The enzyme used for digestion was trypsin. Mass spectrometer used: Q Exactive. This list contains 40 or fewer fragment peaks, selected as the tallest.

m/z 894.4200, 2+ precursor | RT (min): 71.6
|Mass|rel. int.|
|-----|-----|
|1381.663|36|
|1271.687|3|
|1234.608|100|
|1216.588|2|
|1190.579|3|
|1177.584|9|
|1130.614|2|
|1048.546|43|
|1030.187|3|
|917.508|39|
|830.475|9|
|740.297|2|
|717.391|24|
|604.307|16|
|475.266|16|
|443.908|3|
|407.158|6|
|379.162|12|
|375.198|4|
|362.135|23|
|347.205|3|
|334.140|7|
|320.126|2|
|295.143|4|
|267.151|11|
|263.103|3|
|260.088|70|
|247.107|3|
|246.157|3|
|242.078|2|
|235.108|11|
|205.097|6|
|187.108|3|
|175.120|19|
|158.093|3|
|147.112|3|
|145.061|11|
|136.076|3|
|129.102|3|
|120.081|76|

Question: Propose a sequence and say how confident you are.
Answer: SGDFFGEMSLLEQTAR - confident

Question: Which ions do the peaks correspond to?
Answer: [(120.081, "immonium F"), (145.061, "b2+"), (158.093, "y1-NH3+"), (175.120, "y1+"), (205.097, "internal-FG"), (235.108, "internal-DF-CO"), (242.078, "b3-H2O+"), (246.157, "y2+"), (260.088, "b3+"), (263.103, "internal-DF"), (267.151, "internal-FF-CO"), (295.143, "internal-FF"), (320.126, "internal-GDF"), (334.140, "internal-FGE"), (347.205, "y3+"), (379.162, "a4+"), (407.158, "b4+"), (475.266, "y4+"), (604.307, "y5+"), (717.391, "y6+"), (740.297, "b7+"), (830.475, "y7+"), (917.508, "y8+"), (1048.546, "y9+"), (1177.584, "y10+"), (1234.608, "y11+")]

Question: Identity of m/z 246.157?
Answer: The ion y2+ gives the peak at m/z 246.157; it corresponds to the last 2 residues (AR), charge 1+.

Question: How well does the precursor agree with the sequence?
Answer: Error in ppm: +3.3 (calculated m/z 894.4171).